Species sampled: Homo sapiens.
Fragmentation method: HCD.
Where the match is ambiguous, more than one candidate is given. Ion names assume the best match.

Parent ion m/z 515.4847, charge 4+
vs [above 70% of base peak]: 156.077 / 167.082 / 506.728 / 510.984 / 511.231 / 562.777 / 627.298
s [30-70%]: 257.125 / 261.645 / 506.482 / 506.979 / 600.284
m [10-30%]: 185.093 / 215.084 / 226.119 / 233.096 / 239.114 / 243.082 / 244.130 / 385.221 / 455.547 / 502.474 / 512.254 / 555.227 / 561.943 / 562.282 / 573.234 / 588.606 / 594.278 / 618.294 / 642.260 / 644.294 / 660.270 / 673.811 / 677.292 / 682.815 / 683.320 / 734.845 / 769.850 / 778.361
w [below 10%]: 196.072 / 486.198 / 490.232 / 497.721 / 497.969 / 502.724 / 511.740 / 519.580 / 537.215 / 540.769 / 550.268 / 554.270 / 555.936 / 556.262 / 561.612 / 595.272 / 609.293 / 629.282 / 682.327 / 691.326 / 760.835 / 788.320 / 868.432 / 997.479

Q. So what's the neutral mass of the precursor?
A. That works out to 2057.910 Da: (m/z − 1.00728) × 4.

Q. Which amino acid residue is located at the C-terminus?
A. H, that is, histidine.

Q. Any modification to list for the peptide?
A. Yes, it is modified: deamidation on Q10.

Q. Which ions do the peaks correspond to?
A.
* 156.077 = y1 +H
* 257.125 = y2 +T
* 385.221 = y3 +K
* 261.645 = y4++ +H
* 512.254 = y8++
* 562.777 = y9++ +T
* 627.298 = y10++ +E
* 691.326 = y11++ +Q
* 734.845 = y12++ +S
* 490.232 = y12+++
* 778.361 = y13++ +S
* 561.943 = y14+++ +K
* 600.284 = y15+++ +D
* 239.114 = y2-H2O
* 618.294 = y10-H2O++
* 682.327 = y11-H2O++
* 682.815 = y11-NH3++
* 769.850 = y13-NH3++
* 243.082 = b2-H2O
* 486.198 = b4-H2O
* 573.234 = b5-H2O
* 660.270 = b6-H2O
* 788.320 = b7-H2O
* 233.096 = a2
* 510.984 = p-H2O++++
* 511.231 = p-NH3++++
* 244.130 = DK internal
* 562.282 = y14+++ isotope
* 683.320 = y11-NH3++ isotope

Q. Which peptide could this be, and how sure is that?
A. {"EMDKSSQETQ[Deamidated]RSEHKTH": "99%"}

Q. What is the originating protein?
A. Perilipin-2 (PLIN2, Q99541), residues 421 to 437.

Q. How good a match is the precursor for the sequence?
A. The theoretical value, m/z 515.4841, yields a relative error of +1.2 ppm.

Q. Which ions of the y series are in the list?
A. y1, y2, y3, y4, y8, y9, y10, y11, y12, y13, y14 and y15.

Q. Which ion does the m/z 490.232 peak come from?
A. The peak at m/z 490.232 belongs to y12+++, i.e. the last 12 residues (SQETQRSEHKTH), charge 3+.